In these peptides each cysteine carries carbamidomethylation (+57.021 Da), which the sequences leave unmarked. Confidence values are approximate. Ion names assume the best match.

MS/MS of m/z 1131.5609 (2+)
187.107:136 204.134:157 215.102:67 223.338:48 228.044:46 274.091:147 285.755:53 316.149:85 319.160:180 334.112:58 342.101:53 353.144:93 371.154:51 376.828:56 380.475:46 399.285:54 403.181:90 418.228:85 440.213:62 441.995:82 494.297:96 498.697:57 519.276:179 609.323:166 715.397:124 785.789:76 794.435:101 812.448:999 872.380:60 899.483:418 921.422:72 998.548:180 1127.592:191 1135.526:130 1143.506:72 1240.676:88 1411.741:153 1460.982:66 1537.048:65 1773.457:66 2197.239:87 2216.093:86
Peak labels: 812.448 y8 | 899.483 y9 | 1127.592 y11 | 319.160 y3 | 998.548 y10 | 519.276 y5 | 609.323 int. PPVTVN(+0.98) | 204.134 y2 | 1411.741 y14 | 187.107 a2 | 1135.526 b11 | 715.397 y7 | 794.435 y8-H2O | 494.297 int. PPVTV | 403.181 int. SSLD | 1240.676 y12 | 418.228 y4 | 316.149 int. SLD | 215.102 b2 | 371.154 b4-H2O
ID: DVSSLDSFGNLEVSPPVTVN(+0.98)GK
Reliability: high, 99%
Modifications: deamidation on N20; Formula: C98H156N24O37; Explained intensity: 71%; Backbone bonds with an ion: 12 of 21; From protein: protein-arginine deiminase (PADI1, A0A671YIK1); Order not fixed by the main ion series: D1-V2, S3-F8, G9-N10, P16-V17, G21-K22

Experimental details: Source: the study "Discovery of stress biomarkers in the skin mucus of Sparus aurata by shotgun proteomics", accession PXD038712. Species: Sparus aurata. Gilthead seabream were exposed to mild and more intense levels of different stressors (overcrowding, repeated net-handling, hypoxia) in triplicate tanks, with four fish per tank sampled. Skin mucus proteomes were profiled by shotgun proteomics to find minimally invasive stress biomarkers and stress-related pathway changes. Recorded for this sample: material: skin mucus; treatment: hypoxia. Proteins were proteolysed with trypsin. Instrument | Q Exactive.